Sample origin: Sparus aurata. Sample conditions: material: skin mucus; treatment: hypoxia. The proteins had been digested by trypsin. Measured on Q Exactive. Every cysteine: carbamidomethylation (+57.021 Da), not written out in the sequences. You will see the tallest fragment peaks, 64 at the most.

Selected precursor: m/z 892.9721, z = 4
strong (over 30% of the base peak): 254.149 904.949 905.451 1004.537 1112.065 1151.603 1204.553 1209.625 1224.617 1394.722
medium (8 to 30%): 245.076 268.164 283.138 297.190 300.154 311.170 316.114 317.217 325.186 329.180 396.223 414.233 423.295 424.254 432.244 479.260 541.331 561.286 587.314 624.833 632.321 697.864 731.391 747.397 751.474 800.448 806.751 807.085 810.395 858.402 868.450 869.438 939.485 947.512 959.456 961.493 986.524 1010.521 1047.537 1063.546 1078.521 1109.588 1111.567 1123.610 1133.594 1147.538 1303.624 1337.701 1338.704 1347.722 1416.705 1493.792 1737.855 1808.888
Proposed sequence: KLDALTTGFGFPVGAATLADEVGIDVAAHVAEDLGK (near certain)
Modifications: none
Formula: C160H254N40O52
Precursor mass error: +3.7 ppm
Share of listed intensity explained: 80%
Bond coverage: 24 of 35
Organism: Sparus aurata
Peak assignments:
  1151.603 b(11)
  1394.722 y(14)
  1004.537 b(10)
  1112.065 y(23)++ 13C
  905.451 y(18)++ 13C
  1224.617 y(12)
  254.149 int(PVG)
  1209.625 y(25)++
  904.949 y(18)++
  869.438 y(17)++
  632.321 y(6)
  1010.521 y(10)
  939.485 y(9)
  1111.567 y(23)++
  868.450 y(8)
  317.217 y(3)
  1109.588 y(11)
  325.186 int(PVGA)
  541.331 b(5)
  396.223 int(PVGAA)
  731.391 y(7)
  432.244 y(4)
  747.397 y(15)++
  807.085 y(25)+++ 13C
  947.512 b(9)
  697.864 y(14)++
  316.114 int(ADE)
  1493.792 y(15)
  1123.610 a(11)
  961.493 y(19)++
  1133.594 b(11)-H2O
  1737.855 y(17)
  1338.704 y(13) 13C
  300.154 int(LDA)
  245.076 int(DE)
  800.448 b(8)
  1808.888 y(18)
  806.751 y(25)+++
  986.524 b(10)-H2O
  1347.722 b(13)
  561.286 y(5)
  1047.537 y(21)++
  1337.701 y(13)
  624.833 b(12)++
  414.233 y(4)-H2O